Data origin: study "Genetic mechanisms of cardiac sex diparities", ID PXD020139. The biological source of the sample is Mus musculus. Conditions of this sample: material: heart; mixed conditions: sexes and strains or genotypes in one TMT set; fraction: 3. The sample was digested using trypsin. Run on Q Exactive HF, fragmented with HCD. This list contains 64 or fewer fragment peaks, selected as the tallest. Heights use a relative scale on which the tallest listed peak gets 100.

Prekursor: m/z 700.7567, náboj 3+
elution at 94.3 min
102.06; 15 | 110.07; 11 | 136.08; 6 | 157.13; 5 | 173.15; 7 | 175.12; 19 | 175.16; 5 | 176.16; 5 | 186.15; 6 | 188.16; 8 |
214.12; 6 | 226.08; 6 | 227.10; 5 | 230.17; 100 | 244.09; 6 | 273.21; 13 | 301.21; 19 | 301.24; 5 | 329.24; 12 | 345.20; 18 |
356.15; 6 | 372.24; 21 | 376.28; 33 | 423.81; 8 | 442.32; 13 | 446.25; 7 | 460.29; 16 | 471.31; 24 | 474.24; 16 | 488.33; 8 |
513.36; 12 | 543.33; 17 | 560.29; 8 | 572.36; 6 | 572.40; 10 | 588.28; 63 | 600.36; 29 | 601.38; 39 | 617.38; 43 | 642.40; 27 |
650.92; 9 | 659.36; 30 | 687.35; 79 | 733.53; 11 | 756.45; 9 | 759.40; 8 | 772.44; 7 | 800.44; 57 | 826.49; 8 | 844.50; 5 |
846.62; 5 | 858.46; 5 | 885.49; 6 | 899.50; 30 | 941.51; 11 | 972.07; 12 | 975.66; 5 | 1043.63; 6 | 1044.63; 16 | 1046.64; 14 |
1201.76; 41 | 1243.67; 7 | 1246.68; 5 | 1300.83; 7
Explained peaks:
- 102.06: immonium E
- 214.12: internal-NV
- 226.08: internal-EN-H2O
- 227.10: internal-PE
- 230.17: intact tag
- 244.09: internal-EN
- 345.20: b1
- 356.15: internal-PEE
- 376.28: y1
- 423.81: y3++
- 446.25: a2
- 474.24: b2
- 488.33: y4++
- 560.29: a3
- 588.28: b3
- 601.38: y6++
- 642.40: y7-NH3++
- 650.92: y7++
- 659.36: a4
- 687.35: b4
- 733.53: y2
- 772.44: a5
- 800.44: b5
- 826.49: internal-PEEIK(+229.16)
- 846.62: y3
- 899.50: b6
- 975.66: y4
- 1201.76: y6
- 1300.83: y7
Leading candidate: (+229.16)-DENVIVPEEIK(+229.16)K(+229.16) (very high, 99%)
Modified residues: a TMT 6/10/11-plex tag on the N-terminus, a TMT 6/10/11-plex tag on K11 and a TMT 6/10/11-plex tag on K12 | Monoisotopic mass: 2099.2447 Da | Explained intensity: 61% | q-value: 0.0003 | Protein match: Titin (Ttn, A2ASS6) | Precursor neutral mass: 2099.248 Da | Order not shown by the fragments: P7-E8